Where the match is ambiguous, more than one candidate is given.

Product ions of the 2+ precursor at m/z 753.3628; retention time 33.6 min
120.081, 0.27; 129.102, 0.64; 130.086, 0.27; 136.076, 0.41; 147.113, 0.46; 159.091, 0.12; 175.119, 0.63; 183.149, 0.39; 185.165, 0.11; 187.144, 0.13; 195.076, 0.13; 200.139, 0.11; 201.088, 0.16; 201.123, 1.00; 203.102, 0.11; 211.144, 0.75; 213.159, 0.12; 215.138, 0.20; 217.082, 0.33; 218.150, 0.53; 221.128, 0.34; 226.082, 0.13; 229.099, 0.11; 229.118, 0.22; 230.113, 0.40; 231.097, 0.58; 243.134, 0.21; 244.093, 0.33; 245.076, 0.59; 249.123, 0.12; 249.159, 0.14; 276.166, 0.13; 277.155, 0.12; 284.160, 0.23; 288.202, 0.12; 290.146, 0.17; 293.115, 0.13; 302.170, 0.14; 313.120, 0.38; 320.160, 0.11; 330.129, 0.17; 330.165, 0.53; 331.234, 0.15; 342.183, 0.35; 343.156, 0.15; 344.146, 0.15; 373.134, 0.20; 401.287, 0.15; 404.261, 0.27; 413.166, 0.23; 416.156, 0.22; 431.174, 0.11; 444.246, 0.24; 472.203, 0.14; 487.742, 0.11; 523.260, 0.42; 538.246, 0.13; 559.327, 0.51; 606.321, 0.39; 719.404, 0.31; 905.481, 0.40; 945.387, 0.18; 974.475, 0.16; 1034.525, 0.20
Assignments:
- 175.119: y1+
- 276.166: y2+
- 404.261: y3+
- 606.321: y5+
- 719.404: y6+
- 905.481: y7+
- 1034.525: y8+
- 229.118: b2+
- 472.203: b4+
- 201.123: a2+
- 373.134: internal NEE
- 444.246: internal ISDK
- 159.091: imm. W
Top candidate: DINEEWISDKTR
Match confidence: very high
Molecular formula: C64H100N18O24 | Error: -3.1 ppm | Explained intensity: 24% | Species: Mus musculus | Cleavage: one end was not made by the enzyme | Residues the ladder does not order: D1-I2, N3-E4, S8-D9

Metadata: Taxonomy: Mus musculus. The study examines how loss of complex I subunit NDUFS4, in a mouse model of Leigh syndrome, affects complex I structure, assembly and function. This dataset gives label-free relative quantification of proteins in kidney mitochondrial membranes from wild-type and ndufs4 knockout littermates, with repeated injections of one sample per genotype. Sample details: material: kidney mitochondrial membranes; genotype: wild type; health: healthy; time: age 4-5 weeks. Proteins were subjected to digestion with trypsin. The measurements used Q Exactive HF as the mass spectrometer and HCD for fragmentation.